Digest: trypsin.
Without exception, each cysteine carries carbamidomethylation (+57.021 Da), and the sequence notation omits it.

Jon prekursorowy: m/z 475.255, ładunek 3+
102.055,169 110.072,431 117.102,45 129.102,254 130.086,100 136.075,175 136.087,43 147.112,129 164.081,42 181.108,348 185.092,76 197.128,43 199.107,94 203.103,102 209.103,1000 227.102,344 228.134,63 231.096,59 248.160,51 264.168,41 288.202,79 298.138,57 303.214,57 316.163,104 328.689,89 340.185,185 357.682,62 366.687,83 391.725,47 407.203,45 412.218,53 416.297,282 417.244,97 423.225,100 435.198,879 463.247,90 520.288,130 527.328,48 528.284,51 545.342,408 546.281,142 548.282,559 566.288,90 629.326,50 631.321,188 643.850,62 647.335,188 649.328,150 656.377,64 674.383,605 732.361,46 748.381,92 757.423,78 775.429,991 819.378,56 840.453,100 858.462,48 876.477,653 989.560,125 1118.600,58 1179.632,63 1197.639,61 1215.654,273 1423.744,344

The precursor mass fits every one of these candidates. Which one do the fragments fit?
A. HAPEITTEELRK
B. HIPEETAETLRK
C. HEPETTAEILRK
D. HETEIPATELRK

A, i.e. HAPEITTEELRK.

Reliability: 99%
Fragment ions: b2 209.10 | y6 775.43 | b4 435.20 | y7 876.48 | y5 674.38 | b5 548.28 | imm. H 110.07 | y4 545.34 | a2 181.11 | internal PE 227.10 | prec 1423.74 | y3 416.30 | y10 1215.65 | y1-H2O 129.10 | b6-H2O 631.32 | internal PEI 340.19 | imm. E 102.06 | b6 649.33 | a5 520.29 | y1 147.11 | y8 989.56 | b6-H2O++ 316.16 | internal TT 203.10 | y1-NH3 130.09 | internal PE-CO 199.11 | y5-H2O++ 328.69 | b7-H2O++ 366.69 | y6-H2O 757.42 | internal TT-H2O 185.09 | y5-H2O 656.38 | y11++ 643.85 | y10-H2O 1197.64 | internal TE 231.10 | y9 1118.60 | y2 303.21 | internal APE 298.14 | y4-H2O 527.33 | y7-H2O 858.46 | b7-H2O 732.36 | a4 407.20 | y4-H2O++ 264.17